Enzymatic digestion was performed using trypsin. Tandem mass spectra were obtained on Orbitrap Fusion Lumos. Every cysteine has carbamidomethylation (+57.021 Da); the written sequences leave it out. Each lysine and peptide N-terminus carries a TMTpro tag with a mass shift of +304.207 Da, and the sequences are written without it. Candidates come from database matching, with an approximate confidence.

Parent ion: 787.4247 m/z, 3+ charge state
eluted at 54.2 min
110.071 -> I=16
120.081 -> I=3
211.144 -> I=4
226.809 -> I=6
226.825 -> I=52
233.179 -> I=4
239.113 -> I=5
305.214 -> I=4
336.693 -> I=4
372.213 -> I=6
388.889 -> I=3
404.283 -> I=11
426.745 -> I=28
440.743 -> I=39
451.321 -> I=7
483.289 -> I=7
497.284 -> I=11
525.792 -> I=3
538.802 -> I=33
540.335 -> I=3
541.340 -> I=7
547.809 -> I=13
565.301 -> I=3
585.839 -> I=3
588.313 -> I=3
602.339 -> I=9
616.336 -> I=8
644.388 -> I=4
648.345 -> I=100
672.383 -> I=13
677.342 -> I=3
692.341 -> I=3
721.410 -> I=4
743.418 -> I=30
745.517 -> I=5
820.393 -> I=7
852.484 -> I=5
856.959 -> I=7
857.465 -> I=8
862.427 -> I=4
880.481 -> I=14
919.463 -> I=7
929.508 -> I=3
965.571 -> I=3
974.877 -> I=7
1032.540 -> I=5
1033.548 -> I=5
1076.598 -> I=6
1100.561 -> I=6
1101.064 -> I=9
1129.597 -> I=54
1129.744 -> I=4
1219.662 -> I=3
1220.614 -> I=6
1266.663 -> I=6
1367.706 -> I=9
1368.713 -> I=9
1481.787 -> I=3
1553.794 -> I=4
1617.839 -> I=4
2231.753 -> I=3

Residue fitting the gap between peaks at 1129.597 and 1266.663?
Subtraction gives 137.066, which matches the residue mass of histidine (H) (137.059).

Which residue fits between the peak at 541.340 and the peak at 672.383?
With a residue mass of 131.040, methionine (M) matches the gap of 131.043.

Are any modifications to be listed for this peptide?
The answer is no.

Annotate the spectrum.
y6 = 648.345 | y11 = 1129.597 | b5²⁺ = 440.743 | b7-H2O²⁺ = 538.802 | b4 = 743.418 | immonium H = 110.071 | b5 = 880.481 | b3 = 672.383 | b7²⁺ = 547.809 | b6²⁺ = 497.284 | b1 = 404.283 | y13 M+1 = 1368.713 | y13 = 1367.706 | b13²⁺ M+1 = 857.465 | b8²⁺ = 616.336 | b2 = 541.340 | y9 = 919.463 | b13²⁺ = 856.959 | y8 = 820.393 | b4²⁺ = 372.213 | y12 = 1266.663 | b7-H2O = 1076.598 | a5 = 852.484 | y10 M+1 = 1033.548 | internal TH = 239.113 | y10 = 1032.540 | internal PL = 211.144 | a3 = 644.388 | b10²⁺ = 721.410 | intact tag = 305.214 | b3²⁺ = 336.693 | y15 = 1617.839 | y11²⁺ = 565.301

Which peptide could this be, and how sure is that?
VHMAHITHPLVGDPVYGGR
Estimated probability: 99%
Alternatives: n/a

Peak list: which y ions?
y6, y8, y9, y10, y11, y12, y13 and y15.

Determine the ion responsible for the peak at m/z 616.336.
That peak, m/z 616.336, is b8²⁺: the first 8 residues (VHMAHITH), charge 2+.